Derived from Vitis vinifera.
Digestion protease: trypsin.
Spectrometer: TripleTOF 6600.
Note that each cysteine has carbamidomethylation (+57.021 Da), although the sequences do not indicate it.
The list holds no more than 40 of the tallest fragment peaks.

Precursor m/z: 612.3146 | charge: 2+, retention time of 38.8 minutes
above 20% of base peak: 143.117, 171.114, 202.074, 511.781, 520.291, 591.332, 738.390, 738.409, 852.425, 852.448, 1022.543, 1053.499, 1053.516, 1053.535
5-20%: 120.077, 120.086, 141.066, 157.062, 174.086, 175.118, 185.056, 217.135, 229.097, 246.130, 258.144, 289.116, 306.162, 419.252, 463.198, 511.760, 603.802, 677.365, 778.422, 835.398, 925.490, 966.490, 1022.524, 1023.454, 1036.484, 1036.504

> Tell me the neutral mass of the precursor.
Mass (neutral) 1222.615 Da, computed as (m/z − 1.00728) × 2.

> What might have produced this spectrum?
AVSNNFATLMR
Match probability: 99%

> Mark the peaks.
a2 = 143.117 | b2 = 171.114 | y1 = 175.118 | internal-NN = 229.097 | b3 = 258.144 | y2 = 306.162 | y3 = 419.252 | internal-SNNF = 463.198 | y4 = 520.291 | y5 = 591.332 | precursor-NH3++ = 603.802 | y6 = 738.390 | y7-NH3 = 835.398 | y7 = 852.448 | y8 = 966.490 | y9-NH3 = 1036.484 | y9 = 1053.516